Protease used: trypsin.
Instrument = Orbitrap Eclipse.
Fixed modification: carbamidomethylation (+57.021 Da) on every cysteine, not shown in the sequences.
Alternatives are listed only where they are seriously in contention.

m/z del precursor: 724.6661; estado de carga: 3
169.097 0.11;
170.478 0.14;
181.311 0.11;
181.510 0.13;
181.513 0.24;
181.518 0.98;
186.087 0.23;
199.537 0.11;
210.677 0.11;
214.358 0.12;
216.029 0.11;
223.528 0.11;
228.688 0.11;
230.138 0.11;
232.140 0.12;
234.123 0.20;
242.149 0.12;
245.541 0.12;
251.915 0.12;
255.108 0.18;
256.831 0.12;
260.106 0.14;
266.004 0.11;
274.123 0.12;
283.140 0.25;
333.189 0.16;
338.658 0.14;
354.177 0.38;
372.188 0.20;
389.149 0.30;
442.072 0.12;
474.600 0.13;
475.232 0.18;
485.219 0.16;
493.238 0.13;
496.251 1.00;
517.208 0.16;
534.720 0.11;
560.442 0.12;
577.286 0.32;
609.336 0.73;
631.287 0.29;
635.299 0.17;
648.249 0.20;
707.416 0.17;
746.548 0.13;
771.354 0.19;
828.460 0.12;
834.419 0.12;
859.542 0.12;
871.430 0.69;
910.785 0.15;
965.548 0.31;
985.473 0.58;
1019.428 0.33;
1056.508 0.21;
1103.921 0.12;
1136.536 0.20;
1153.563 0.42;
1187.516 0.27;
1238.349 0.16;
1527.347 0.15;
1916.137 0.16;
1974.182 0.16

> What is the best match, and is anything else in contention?
GQSVMQCIDPANFDIYTGR
Conf.: firm

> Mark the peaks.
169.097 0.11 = internal PA;
170.478 0.14 = ?;
181.311 0.11 = ?;
181.510 0.13 = ?;
181.513 0.24 = ?;
181.518 0.98 = ?;
186.087 0.23 = b2;
199.537 0.11 = ?;
210.677 0.11 = ?;
214.358 0.12 = ?;
216.029 0.11 = ?;
223.528 0.11 = ?;
228.688 0.11 = ?;
230.138 0.11 = ?;
232.140 0.12 = y2;
234.123 0.20 = ?;
242.149 0.12 = ?;
245.541 0.12 = ?;
251.915 0.12 = ?;
255.108 0.18 = b3-H2O;
256.831 0.12 = ?;
260.106 0.14 = internal MQ;
266.004 0.11 = ?;
274.123 0.12 = internal CI;
283.140 0.25 = internal PAN;
333.189 0.16 = y3;
338.658 0.14 = ?;
354.177 0.38 = b4-H2O;
372.188 0.20 = b4;
389.149 0.30 = internal CID;
442.072 0.12 = ?;
474.600 0.13 = ?;
475.232 0.18 = ?;
485.219 0.16 = b5-H2O;
493.238 0.13 = y8++;
496.251 1.00 = y4;
517.208 0.16 = internal QCID;
534.720 0.11 = ?;
560.442 0.12 = ?;
577.286 0.32 = y10++;
609.336 0.73 = y5;
631.287 0.29 = b6;
635.299 0.17 = ?;
648.249 0.20 = ?;
707.416 0.17 = ?;
746.548 0.13 = ?;
771.354 0.19 = y13++;
828.460 0.12 = ?;
834.419 0.12 = ?;
859.542 0.12 = ?;
871.430 0.69 = y7;
910.785 0.15 = ?;
965.548 0.31 = ?;
985.473 0.58 = y8;
1019.428 0.33 = b9;
1056.508 0.21 = y9;
1103.921 0.12 = ?;
1136.536 0.20 = y10-NH3;
1153.563 0.42 = y10;
1187.516 0.27 = b11;
1238.349 0.16 = ?;
1527.347 0.15 = ?;
1916.137 0.16 = ?;
1974.182 0.16 = ?

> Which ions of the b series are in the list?
b2, b4, b6, b9 and b11.

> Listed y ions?
y2, y3, y4, y5, y7, y8, y9, y10 and y13.

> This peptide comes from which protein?
Uncharacterized protein (CHLRE_07g321400v5, A0A2K3DJ22), residues 1241 to 1259.

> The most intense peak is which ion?
For m/z 496.251, the assignment is y4: the last 4 residues (YTGR), charge 1+.